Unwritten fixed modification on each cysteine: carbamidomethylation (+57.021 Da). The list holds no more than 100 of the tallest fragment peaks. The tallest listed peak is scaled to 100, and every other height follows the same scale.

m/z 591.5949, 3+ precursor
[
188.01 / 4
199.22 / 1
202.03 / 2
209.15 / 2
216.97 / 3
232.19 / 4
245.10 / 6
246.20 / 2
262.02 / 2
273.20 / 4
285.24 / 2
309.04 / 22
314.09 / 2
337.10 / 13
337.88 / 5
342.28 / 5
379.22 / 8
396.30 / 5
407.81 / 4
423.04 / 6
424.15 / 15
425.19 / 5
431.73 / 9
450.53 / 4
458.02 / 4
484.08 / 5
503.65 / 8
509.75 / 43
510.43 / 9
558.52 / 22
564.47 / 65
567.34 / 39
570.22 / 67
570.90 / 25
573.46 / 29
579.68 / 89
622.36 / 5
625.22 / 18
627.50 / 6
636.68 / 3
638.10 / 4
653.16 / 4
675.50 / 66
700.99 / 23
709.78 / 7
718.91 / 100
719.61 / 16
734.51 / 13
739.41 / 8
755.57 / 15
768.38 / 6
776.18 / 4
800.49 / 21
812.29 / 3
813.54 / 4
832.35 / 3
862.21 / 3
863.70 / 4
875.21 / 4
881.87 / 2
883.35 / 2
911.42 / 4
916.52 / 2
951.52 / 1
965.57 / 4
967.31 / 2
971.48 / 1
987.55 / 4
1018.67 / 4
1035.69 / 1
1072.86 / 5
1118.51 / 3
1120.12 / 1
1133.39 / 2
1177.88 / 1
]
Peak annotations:
y2: 232.19
a2: 309.04
b2: 337.10
y3: 379.22
b3: 424.15
b3 iso1: 425.19
y7^2: 431.73
y9^2: 509.75
y10-H2O^2: 558.52
y10^2: 567.34
y11^2: 625.22
y12^2: 675.50
y13^2: 718.91
y6: 734.51
y14^2: 800.49
b7: 812.29
b8: 911.42
y9: 1018.67
Plausible peptides:
- [Acetyl]-MYSTDDGVQFHAFGR, 85%
- something unlisted, 15%
Theoretical neutral mass: 1771.7624 Da
Explained intensity: 45%
Organism: Homo sapiens
Order not fixed by the main ion series: F10-A12, G14-R15

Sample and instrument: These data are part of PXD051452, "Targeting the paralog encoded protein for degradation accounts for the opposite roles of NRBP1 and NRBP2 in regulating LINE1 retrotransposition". Source organism: Homo sapiens. Conditions of this sample: strain: MCF-7; material: cells; extract: immunoprecipitate, in-gel trypsin digest. Proteolysis was carried out with trypsin. Fragments were measured at unit resolution, so match them within 0.5 m/z.